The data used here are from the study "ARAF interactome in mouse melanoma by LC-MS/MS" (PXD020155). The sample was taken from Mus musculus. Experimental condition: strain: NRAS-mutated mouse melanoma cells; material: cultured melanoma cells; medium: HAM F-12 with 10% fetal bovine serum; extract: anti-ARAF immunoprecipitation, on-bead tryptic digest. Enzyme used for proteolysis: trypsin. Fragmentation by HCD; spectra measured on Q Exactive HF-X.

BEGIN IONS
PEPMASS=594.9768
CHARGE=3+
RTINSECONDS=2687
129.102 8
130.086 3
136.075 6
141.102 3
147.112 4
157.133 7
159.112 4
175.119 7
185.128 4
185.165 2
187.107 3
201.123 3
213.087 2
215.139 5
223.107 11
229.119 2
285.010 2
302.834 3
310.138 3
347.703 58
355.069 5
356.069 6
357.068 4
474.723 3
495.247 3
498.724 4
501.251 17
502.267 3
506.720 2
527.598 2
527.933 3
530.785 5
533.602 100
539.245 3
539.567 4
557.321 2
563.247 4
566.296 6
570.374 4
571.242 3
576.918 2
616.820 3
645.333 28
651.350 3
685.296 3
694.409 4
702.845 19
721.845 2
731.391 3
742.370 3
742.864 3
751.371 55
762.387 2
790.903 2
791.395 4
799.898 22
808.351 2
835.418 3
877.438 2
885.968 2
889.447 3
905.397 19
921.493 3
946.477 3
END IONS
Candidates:
1) IAPPDGTAGPPDSRYIR: almost certain, 99%
Mods: none
Theoretical neutral mass: 1781.9060 Da
Precursor error: +1.4 ppm
Matched intensity: 70%
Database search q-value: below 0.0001
Source protein: HECT domain E3 ubiquitin protein ligase 4 (Hectd4, E9Q2E4)
Taxon: Mus musculus
Measured neutral mass: 1781.909 Da
Identified fragments:
175.119 y1+ +R
347.703 y5++
502.267 y8++ +PPD
530.785 y9++ +G
566.296 y10++ +A
616.820 y11++ +T
645.333 y12++ +G
702.845 y13++ +D
751.371 y14++ +P
501.251 y14+++
799.898 y15++ +P
533.602 y15+++
835.418 y16++ +A
185.128 b2+ +IA
877.438 b10+
889.447 y7-NH3+
742.370 y14-H2O++
742.864 y14-NH3++
157.133 a2+
213.087 internal-PD
310.138 internal-PPD
539.245 internal-PPDGTA
136.075 Imm-Y